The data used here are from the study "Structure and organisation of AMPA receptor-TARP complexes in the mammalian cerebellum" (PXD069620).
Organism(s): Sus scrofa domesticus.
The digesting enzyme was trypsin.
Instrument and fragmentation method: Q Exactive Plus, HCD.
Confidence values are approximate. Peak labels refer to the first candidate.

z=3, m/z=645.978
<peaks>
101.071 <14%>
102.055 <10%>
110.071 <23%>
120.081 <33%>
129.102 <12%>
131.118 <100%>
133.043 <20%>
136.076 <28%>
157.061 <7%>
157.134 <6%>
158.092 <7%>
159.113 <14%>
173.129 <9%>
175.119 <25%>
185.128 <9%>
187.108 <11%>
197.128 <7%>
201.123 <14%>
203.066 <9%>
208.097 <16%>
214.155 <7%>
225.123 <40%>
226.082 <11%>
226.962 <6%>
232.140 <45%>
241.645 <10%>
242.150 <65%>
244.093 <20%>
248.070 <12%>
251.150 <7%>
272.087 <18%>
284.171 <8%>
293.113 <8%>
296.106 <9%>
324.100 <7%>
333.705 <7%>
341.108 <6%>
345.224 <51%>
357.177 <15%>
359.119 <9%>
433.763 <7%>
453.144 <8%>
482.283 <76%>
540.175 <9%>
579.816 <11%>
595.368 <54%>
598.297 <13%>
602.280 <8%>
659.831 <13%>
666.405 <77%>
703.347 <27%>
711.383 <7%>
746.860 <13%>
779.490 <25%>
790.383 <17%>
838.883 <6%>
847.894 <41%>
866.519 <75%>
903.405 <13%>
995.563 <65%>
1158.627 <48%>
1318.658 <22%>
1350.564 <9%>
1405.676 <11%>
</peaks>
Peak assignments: Imm-Q at 101.071, Imm-E at 102.055, Imm-H at 110.071, Imm-C(cam) at 133.043, Imm-Y at 136.076, LA-CO internal at 157.134, y1-NH3 at 158.092, SL-CO internal at 173.129, y1 at 175.119, LA internal at 185.128, SL internal at 201.123, DS internal at 203.066, a2 at 214.155, b2-NH3 at 225.123, y2 at 232.140, y4²⁺ at 241.645, b2 at 242.150, QD internal at 244.093, SC(cam) internal at 248.070, LH internal at 251.150, YE internal at 293.113, C(cam)Y-CO internal at 296.106, C(cam)Y internal at 324.100, y6²⁺ at 333.705, y3 at 345.224, b3 at 357.177, y8²⁺ at 433.763, C(cam)YE internal at 453.144, y4 at 482.283, SC(cam)YE internal at 540.175, y10²⁺ at 579.816, y5 at 595.368, y11²⁺ at 659.831, y6 at 666.405, y12²⁺ at 703.347, y13²⁺ at 746.860, y7 at 779.490, y14²⁺ at 790.383, y15-H2O²⁺ at 838.883, y15²⁺ at 847.894, y8 at 866.519, y16-NH3²⁺ at 903.405, y9 at 995.563, y10 at 1158.627, y11 at 1318.658, y12 at 1405.676
Proposed peptides:
1. LQDSSSC(cam)YESLALHLGR (prob. 99%)
Mods: carbamidomethylation on C7 | Neutral mass: 1934.912 Da